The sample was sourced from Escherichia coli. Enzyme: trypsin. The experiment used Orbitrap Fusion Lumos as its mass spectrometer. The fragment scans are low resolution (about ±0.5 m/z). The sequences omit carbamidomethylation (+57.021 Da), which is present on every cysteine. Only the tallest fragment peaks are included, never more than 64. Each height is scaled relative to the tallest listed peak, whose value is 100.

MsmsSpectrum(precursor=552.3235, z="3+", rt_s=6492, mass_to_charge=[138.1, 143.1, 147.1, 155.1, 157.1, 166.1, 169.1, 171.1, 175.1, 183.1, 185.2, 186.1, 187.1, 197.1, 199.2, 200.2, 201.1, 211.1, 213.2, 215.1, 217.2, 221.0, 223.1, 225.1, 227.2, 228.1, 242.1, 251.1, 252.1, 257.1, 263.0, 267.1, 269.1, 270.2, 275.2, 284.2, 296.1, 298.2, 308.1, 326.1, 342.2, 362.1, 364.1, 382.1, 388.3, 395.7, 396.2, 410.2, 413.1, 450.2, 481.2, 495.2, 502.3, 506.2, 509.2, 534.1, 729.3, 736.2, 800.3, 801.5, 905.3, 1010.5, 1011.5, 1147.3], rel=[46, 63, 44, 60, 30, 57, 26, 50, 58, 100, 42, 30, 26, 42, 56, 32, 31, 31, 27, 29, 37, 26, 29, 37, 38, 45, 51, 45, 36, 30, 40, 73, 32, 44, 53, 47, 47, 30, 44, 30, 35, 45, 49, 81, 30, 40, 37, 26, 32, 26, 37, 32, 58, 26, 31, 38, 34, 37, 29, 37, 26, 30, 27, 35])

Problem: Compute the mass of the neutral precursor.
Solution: In daltons, 1653.949, from (m/z − 1.00728) × 3.

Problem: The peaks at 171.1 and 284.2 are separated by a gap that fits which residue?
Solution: A gap of 113.1 fits leucine or isoleucine (L/I), residue mass 113.1.

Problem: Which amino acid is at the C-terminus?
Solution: The residue is lysine (K).

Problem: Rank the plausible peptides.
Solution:
#1 LGIVM[Oxidation]DPIANINIKK | 0.99

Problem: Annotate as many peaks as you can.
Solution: a2 (143.1), y4 (502.3), y2 (275.2), b2 (171.1), b3 (284.2), y1 (147.1), y6 (729.3), y9 (1010.5), y2-H2O (257.1), y3 (388.3), y7 (800.3), y9(2+) (506.2)

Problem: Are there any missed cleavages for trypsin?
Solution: 1 in total, after K14.

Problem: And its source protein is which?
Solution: Glutathione synthetase (gshB, P58578), residues 4 to 18.